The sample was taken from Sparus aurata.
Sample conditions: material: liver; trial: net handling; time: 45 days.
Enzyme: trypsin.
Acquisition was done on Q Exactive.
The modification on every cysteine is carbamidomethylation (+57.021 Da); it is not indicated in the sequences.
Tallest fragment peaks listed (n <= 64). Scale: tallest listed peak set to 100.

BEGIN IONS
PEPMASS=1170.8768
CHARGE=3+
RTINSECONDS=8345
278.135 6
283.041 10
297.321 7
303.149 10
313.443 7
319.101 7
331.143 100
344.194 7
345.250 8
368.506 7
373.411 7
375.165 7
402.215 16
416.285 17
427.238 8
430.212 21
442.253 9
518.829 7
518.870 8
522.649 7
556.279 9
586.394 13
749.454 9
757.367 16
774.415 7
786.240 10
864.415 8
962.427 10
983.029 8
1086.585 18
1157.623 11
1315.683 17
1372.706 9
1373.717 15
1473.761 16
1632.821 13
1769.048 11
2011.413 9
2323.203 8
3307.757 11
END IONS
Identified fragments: 345.250 y3; 416.285 y4; 586.394 y6; 749.454 y7; 1086.585 y10; 1157.623 y11; 1315.683 y13; 1372.706 y14; 1473.761 y15; 331.143 b3; 430.212 b4; 757.367 b7; 303.149 a3; 402.215 a4; 427.238 internal VPVM; 556.279 internal PVMVE; 1373.717 y14 iso1
Putative peptide: CGLVPVMVEQYDEAQCGTTGGTASSYYAVAVVK [90%]
PTMs: only the fixed ones; Theoretical neutral mass: 3509.6153 Da; Bond coverage: 12 of 32; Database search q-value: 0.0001; Precursor neutral mass: 3509.609 Da; Residues the ladder does not order: C1-L3, P5-M7, V8-T18, G21-T22, S24-Y26, A28-V29, V31-K33